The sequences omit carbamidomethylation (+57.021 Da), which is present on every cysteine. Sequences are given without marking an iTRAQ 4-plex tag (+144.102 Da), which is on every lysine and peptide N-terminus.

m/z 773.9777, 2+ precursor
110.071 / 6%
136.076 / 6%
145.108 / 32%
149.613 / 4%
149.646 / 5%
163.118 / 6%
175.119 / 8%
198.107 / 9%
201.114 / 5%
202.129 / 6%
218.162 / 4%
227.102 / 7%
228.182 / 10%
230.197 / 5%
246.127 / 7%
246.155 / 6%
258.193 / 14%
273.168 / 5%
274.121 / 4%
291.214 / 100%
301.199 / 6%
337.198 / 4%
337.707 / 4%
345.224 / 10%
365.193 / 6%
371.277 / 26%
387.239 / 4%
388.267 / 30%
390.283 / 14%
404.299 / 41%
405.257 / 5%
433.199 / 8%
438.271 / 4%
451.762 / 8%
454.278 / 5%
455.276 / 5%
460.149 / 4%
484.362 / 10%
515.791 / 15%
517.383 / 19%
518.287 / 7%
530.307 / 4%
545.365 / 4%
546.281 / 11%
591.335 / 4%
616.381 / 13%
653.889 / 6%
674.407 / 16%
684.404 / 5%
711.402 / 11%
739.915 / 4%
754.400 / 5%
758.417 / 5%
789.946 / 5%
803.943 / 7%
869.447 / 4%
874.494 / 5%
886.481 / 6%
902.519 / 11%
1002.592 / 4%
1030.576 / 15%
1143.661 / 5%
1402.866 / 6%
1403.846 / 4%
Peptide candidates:
  QKEVEQLIK	0.99
PTMs: only the fixed ones | Calculated mass: 1545.9456 Da | Error: -3.0 ppm | Cleavages seen: 8 of 8 | Protein match: Proteasome subunit alpha type-4 (Psma4, Q9R1P0) | Position in protein: 230-238 | Measured neutral mass: 1545.941 Da
Fragment annotation:
110.071 / 6% ?
136.076 / 6% ?
145.108 / 32% tag ion
149.613 / 4% ?
149.646 / 5% ?
163.118 / 6% ?
175.119 / 8% ?
198.107 / 9% ?
201.114 / 5% ?
202.129 / 6% ?
218.162 / 4% ?
227.102 / 7% ?
228.182 / 10% ?
230.197 / 5% ?
246.127 / 7% ?
246.155 / 6% ?
258.193 / 14% ?
273.168 / 5% b1
274.121 / 4% ?
291.214 / 100% y1
301.199 / 6% ?
337.198 / 4% ?
337.707 / 4% ?
345.224 / 10% ?
365.193 / 6% ?
371.277 / 26% ?
387.239 / 4% b4++
388.267 / 30% ?
390.283 / 14% ?
404.299 / 41% y2
405.257 / 5% ?
433.199 / 8% ?
438.271 / 4% ?
451.762 / 8% b5++
454.278 / 5% ?
455.276 / 5% ?
460.149 / 4% ?
484.362 / 10% ?
515.791 / 15% b6++
517.383 / 19% y3
518.287 / 7% ?
530.307 / 4% ?
545.365 / 4% b2
546.281 / 11% ?
591.335 / 4% ?
616.381 / 13% ?
653.889 / 6% ?
674.407 / 16% b3
684.404 / 5% ?
711.402 / 11% ?
739.915 / 4% ?
754.400 / 5% ?
758.417 / 5% ?
789.946 / 5% ?
803.943 / 7% ?
869.447 / 4% ?
874.494 / 5% ?
886.481 / 6% ?
902.519 / 11% b5
1002.592 / 4% y7
1030.576 / 15% b6
1143.661 / 5% b7
1402.866 / 6% ?
1403.846 / 4% ?

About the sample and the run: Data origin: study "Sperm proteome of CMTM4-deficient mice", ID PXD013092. The sample is from Mus musculus. Sample details: material: sperm; itraq mix: Cmtm4 knockout and wild type. Protease for the digest: trypsin. The instrument in this experiment was Q Exactive.